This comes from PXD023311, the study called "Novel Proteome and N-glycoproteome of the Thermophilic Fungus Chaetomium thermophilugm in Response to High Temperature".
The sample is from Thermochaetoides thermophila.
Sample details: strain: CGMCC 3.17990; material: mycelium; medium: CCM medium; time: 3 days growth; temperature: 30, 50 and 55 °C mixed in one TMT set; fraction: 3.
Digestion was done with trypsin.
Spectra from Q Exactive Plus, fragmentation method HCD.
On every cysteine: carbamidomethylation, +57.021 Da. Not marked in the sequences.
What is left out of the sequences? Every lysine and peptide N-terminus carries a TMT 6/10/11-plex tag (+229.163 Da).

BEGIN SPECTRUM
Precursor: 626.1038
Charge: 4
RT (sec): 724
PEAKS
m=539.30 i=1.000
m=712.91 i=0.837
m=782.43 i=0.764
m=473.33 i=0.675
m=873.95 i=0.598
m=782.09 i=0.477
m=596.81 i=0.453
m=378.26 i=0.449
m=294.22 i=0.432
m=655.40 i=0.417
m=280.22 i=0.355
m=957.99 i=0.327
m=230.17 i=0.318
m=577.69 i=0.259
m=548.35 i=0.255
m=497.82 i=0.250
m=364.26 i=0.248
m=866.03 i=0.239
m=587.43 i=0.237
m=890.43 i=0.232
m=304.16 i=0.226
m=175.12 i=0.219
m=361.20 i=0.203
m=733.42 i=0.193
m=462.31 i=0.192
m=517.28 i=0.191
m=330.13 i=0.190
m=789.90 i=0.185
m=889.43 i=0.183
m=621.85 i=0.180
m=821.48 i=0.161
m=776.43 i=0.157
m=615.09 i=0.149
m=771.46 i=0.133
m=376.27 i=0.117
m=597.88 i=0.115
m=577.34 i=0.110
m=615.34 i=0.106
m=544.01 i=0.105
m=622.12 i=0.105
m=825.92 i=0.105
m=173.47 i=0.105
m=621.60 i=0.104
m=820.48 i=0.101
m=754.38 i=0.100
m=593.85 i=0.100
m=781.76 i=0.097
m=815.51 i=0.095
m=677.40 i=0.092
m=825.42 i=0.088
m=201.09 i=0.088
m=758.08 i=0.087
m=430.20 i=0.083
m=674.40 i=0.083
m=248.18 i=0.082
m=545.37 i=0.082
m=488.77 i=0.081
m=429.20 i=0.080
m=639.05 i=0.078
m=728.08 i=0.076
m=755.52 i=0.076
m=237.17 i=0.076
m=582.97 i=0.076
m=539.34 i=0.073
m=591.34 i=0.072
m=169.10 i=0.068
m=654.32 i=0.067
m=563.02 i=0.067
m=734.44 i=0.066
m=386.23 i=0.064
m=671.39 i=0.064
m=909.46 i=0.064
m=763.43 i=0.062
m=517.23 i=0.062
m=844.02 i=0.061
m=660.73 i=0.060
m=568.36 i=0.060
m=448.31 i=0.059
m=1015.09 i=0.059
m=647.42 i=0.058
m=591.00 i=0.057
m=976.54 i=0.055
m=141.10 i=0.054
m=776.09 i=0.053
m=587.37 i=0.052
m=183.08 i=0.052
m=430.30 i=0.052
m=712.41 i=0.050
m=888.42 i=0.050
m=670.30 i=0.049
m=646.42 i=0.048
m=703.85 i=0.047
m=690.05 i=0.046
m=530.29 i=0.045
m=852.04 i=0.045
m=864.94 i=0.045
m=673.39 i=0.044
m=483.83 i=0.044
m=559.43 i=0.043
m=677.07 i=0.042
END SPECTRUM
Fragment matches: int PA-CO = 141.10, int PA = 169.10, y1 = 175.12, whole tag = 230.17, b1++ = 294.22, y2 = 304.16, int VDD = 330.13, b3++ = 378.26, b5++ = 462.31, y5++ = 488.77, b6++ = 497.82, y6-H2O++ = 530.29, y6++ = 539.30, b7-H2O++ = 539.34, b7++ = 548.35, a1 = 559.43, y13+++ = 582.97, b1 = 587.43, y7++ = 596.81, b8++ = 597.88, precursor-H2O++++ = 621.60, precursor-NH3++++ = 621.85, y8++ = 654.32, b9++ = 655.40, b13+++ = 660.73, int DTPK = 671.39, int PKW[Dioxidation] = 673.39, b10++ = 712.91, b14+++ = 733.42, y10++ = 754.38, b3 = 755.52, b11++ = 763.43, b15+++ = 776.43, y11++ = 789.90, y12++ = 825.42, y12++ isotope = 825.92, y13-H2O++ = 864.94, y13++ = 873.95, y14++ = 909.46, y15++ = 957.99, y5 = 976.54
Sequence: KPAPAATVDDTPKW[Dioxidation]ER - very likely, 85%
Molecular formula: C103[13C]12H184N25[15N]3O33; Calculated monoisotopic mass: 2500.3894 Da; Bond coverage: 14 of 15; Species: Chaetomium thermophilum; Stretches of unproven order: P12-K13